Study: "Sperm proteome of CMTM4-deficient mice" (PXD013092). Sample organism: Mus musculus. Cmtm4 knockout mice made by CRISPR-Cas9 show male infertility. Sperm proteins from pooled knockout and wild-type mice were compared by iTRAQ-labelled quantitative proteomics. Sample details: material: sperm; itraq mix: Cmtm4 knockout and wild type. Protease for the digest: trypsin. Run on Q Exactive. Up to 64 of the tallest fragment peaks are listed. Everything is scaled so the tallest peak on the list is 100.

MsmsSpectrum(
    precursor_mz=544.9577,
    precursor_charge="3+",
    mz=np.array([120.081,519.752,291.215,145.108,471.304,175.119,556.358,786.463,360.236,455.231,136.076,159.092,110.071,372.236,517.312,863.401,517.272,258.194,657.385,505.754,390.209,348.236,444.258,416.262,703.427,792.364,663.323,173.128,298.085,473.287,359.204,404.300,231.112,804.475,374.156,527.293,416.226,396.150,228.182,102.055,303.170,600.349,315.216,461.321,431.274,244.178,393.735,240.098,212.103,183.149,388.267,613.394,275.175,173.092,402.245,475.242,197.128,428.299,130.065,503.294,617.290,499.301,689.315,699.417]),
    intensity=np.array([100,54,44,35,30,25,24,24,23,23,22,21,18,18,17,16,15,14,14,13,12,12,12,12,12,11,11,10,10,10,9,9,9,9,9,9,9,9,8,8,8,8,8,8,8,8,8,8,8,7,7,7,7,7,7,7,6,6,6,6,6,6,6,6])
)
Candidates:
1. (+144.10)-NIVWIAEC(+57.02)ISQR, near certain
PTMs: an iTRAQ 4-plex tag on the N-terminus and carbamidomethylation on C8; Chemical formula: C69[13C]3H117N20[15N]O20S; Monoisotopic mass: 1631.8575 Da; Share of listed intensity explained: 22%; Protein's organism: Mus musculus; Residues whose order the peaks leave open: N1-I2, S10-Q11
Assigned peaks: 102.055: imm. E; 145.108: intact tag; 159.092: imm. W; 175.119: y1; 372.236: b2; 390.209: y3; 471.304: b3; 503.294: y4; 657.385: b4; 663.323: y5; 792.364: y6; 863.401: y7